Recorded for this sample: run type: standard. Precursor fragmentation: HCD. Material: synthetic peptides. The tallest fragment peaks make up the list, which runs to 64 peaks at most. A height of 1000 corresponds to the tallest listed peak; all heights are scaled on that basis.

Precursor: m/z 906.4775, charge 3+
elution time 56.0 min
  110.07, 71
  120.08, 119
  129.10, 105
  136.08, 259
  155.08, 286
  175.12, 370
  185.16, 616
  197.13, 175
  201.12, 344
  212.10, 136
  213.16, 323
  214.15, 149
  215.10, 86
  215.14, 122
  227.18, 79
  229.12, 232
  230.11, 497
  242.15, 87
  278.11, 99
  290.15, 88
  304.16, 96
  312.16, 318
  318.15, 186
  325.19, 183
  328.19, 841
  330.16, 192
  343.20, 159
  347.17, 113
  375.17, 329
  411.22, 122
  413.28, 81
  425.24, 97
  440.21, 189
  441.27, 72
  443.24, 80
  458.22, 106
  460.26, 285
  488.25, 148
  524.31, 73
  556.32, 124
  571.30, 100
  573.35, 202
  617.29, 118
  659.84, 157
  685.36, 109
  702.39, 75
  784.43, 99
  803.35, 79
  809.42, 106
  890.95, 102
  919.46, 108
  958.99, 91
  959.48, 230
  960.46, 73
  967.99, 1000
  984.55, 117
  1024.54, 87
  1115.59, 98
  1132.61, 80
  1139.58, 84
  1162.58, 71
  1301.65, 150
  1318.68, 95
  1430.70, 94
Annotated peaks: {"175.12": "y1 +R", "304.16": "y2 +E", "460.26": "y3 +R", "573.35": "y4 +L", "702.39": "y5 +E", "1132.61": "y9", "1318.68": "y11 +GE", "659.84": "y11^2", "809.42": "y14^2 +GLE", "890.95": "y15^2 +Y", "919.46": "y16^2 +G", "967.99": "y17^2 +P", "1024.54": "y18^2 +I", "213.16": "b2 +LV", "328.19": "b3 +D", "441.27": "b4 +L", "443.24": "y3-NH3", "556.32": "y4-NH3", "685.36": "y5-NH3", "784.43": "y6-NH3", "984.55": "y8-NH3", "1115.59": "y9-NH3", "1301.65": "y11-NH3", "1430.70": "y12-NH3", "958.99": "y17-H2O^2", "959.48": "y17-NH3^2", "524.31": "b5-H2O", "185.16": "a2", "413.28": "a4", "155.08": "int PG", "197.13": "int LT-H2O", "201.12": "int SI", "212.10": "int TQ-H2O", "214.15": "int QI-CO", "215.10": "int VD", "215.14": "int LT", "229.12": "int DL", "230.11": "int TQ", "242.15": "int QI", "278.11": "int GYG", "312.16": "int DLT-H2O", "318.15": "int PGY", "325.19": "int LTQ-H2O", "330.16": "int DLT", "343.20": "int LTQ", "375.17": "int PGYG", "488.25": "int PGYGL", "617.29": "int PGYGLE", "136.08": "imm. Y"}
Call: LVDLTQIPGYGLEGEMSIVELRER
How sure: confident, 99%
Share of listed intensity explained: 87%; Bonds covered: 15 of 23; Measured neutral mass: 2716.411 Da